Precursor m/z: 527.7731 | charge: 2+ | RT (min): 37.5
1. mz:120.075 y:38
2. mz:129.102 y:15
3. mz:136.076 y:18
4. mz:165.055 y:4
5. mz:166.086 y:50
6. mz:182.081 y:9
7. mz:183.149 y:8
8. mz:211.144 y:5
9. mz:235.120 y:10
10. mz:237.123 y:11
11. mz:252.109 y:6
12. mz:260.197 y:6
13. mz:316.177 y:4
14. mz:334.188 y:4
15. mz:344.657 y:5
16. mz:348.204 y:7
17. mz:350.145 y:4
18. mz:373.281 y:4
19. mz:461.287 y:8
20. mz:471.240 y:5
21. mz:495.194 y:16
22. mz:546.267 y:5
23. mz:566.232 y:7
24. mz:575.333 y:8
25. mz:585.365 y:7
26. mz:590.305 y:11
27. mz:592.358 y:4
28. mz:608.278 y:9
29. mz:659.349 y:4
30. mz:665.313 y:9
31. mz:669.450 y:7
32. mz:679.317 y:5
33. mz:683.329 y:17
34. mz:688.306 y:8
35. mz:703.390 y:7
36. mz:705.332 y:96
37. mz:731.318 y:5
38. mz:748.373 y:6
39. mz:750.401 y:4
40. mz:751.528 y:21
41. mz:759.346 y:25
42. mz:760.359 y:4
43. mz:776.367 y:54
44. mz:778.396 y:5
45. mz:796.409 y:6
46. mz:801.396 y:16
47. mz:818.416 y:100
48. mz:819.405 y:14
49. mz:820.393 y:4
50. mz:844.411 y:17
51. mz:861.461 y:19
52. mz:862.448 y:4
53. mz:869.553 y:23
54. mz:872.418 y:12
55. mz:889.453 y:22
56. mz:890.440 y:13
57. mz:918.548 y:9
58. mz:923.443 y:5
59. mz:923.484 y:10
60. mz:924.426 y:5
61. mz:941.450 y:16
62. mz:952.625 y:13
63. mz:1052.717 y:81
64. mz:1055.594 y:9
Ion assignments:
| m/z | ion |
|---|---|
| 166.086 | y1 |
| 183.149 | a2 |
| 211.144 | b2 |
| 237.123 | y2 |
| 348.204 | int PIH |
| 461.287 | b4 |
| 495.194 | int HNQD |
| 575.333 | b5 |
| 590.305 | int PIHNQ |
| 703.390 | b6 |
| 705.332 | int PIHNQD |
| 731.318 | y6 |
| 801.396 | b7-NH3 |
| 818.416 | b7 |
| 861.461 | a8 |
| 872.418 | b8-NH3 |
| 889.453 | b8 |
| 923.443 | y8-H2O |
| 924.426 | y8-NH3 |
| 941.450 | y8 |
Matches:
1. LPIHNQDAF	confident, 99%
Modifications: none; Elemental formula: C48H71N13O14; Calculated monoisotopic mass: 1053.5243 Da; Bond coverage: 8 of 8; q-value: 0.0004; Protein's organism: Homo sapiens; Measured neutral mass: 1053.532 Da
Looks chimeric with: HPVHPDIKL, charge 2, m/z 528.31; its peaks: b2 235.120, y2 260.197, b3 334.188, y3 373.281, y5 585.365, b6 683.329, b7 796.409, y8 918.548

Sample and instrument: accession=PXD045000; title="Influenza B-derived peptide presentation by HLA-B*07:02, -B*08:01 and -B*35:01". Source species: Homo sapiens. Conditions of this sample: strain: C1R.B*35:01; material: B-lymphoblastoid cells; genotype: transfected with HLA-B*35:01; treatment: uninfected; extract: HLA class I peptides immunopurified with W6/32 antibody; fraction: pool 6. The spectra come from peptides that were not subjected to protease digestion. Spectra from Q Exactive.